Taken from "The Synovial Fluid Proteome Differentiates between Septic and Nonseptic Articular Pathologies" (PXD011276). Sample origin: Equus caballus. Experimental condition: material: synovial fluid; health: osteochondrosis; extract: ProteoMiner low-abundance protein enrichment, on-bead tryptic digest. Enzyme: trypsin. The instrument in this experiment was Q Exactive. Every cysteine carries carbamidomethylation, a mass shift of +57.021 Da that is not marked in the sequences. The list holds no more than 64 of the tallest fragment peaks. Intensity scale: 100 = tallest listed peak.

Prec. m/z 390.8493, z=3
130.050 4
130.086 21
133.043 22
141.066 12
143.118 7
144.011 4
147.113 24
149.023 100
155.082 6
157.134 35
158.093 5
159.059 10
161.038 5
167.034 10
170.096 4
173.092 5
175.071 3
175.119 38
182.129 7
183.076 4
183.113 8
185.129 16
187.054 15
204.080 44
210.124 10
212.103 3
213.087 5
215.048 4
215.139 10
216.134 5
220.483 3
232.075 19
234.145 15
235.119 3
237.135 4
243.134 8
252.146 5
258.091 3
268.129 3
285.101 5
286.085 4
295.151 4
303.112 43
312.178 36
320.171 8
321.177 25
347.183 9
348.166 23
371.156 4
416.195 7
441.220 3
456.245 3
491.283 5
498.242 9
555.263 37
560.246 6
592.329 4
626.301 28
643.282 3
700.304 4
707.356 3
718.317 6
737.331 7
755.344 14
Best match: CAALEAGGEHR - firm, 99%
Chemical formula: C46H75N17O17S
Calculated mass: 1169.5248 Da
Precursor mass error: +1.1 ppm
Explained intensity: 40%
Bonds covered: 9 of 10
From protein: Endosialin (CD248, A0A3Q2HA78)
Organism: Equus caballus
Observed mass: 1169.526 Da
Order not fixed by the main ion series: C1-A2
Identified fragments: a2 = 204.080; b3 = 303.112; y1 = 175.119; y5 = 555.263; y2 = 312.178; y6 = 626.301; a1 = 133.043; b2 = 232.075; y7 = 755.344; y4 = 498.242; y7-H2O = 737.331; b4 = 416.195; b3-H2O = 285.101; y1-NH3 = 158.093; y2-NH3 = 295.151; y3 = 441.220
Another precursor seems to contribute: QVHPDTGISSK, 3+, precursor 390.20. Ions: y1 = 147.113; y2 = 234.145; y3 = 321.177; y5 = 491.283; y6 = 592.329; y7 = 707.356